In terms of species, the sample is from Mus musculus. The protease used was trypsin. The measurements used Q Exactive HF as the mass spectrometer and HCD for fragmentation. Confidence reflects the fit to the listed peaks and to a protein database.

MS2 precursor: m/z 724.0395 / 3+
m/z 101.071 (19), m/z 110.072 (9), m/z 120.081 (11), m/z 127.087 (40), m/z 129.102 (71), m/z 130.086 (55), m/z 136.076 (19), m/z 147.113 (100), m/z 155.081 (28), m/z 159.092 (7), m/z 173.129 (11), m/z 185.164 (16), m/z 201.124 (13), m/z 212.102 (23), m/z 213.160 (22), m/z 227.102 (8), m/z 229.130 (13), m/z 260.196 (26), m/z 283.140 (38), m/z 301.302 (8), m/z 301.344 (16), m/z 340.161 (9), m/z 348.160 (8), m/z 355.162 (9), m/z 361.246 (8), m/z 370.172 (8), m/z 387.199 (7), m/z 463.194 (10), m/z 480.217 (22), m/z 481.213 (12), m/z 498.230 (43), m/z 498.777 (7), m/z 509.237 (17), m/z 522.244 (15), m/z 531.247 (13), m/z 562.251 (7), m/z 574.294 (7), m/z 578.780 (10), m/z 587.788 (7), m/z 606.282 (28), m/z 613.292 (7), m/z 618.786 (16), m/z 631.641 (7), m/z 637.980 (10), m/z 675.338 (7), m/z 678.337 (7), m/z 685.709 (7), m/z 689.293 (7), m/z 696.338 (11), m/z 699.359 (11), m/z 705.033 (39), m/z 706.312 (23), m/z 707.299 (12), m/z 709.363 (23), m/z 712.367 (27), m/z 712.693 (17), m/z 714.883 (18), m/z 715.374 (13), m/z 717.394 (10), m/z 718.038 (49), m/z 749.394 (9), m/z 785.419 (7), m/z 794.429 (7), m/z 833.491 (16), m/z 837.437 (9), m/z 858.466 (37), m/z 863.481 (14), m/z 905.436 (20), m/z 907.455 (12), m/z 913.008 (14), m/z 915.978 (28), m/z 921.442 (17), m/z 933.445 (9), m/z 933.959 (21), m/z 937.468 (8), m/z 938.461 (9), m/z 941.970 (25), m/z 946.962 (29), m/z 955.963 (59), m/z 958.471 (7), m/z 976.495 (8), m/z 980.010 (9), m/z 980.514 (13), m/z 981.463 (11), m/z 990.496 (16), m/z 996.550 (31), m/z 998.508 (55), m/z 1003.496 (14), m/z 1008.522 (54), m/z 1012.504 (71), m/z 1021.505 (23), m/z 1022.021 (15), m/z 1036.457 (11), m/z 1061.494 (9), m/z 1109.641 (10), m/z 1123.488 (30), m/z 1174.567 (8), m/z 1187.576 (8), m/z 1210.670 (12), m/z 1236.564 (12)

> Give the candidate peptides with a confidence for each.
GPGQDFRMATLYSRTQTLK [99%]

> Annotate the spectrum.
147.113 [y1], 260.196 [y2], 361.246 [y3], 833.491 [y7], 996.550 [y8], 498.777 [y8^2+], 1109.641 [y9], 1210.670 [y10], 858.466 [y14^2+], 915.978 [y15^2+], 980.010 [y16^2+], 1008.522 [y17^2+], 705.033 [y18^3+], 155.081 [b2], 212.102 [b3], 340.161 [b4], 1061.494 [b10], 531.247 [b10^2+], 1174.567 [b11], 587.788 [b11^2+], 905.436 [b16^2+], 955.963 [b17^2+], 1012.504 [b18^2+], 129.102 [y1-H2O], 130.086 [y1-NH3], 907.455 [y15-NH3^2+], 522.244 [b10-H2O^2+], 578.780 [b11-H2O^2+], 946.962 [b17-H2O^2+], 1003.496 [b18-H2O^2+], 127.087 [a2], 718.038 [precursor-H2O^3+], 283.140 [int. PGQ], 101.071 [Imm-Q], 120.081 [Imm-F], 136.076 [Imm-Y], 980.514 [y16^2+ isotope]
Another precursor seems to contribute: VLISDSLDPCCRK, 2+, precursor 724.86. Ions: 213.160 [b2], 606.282 [y5], 1036.457 [y9], 1123.488 [y10], 1236.564 [y11]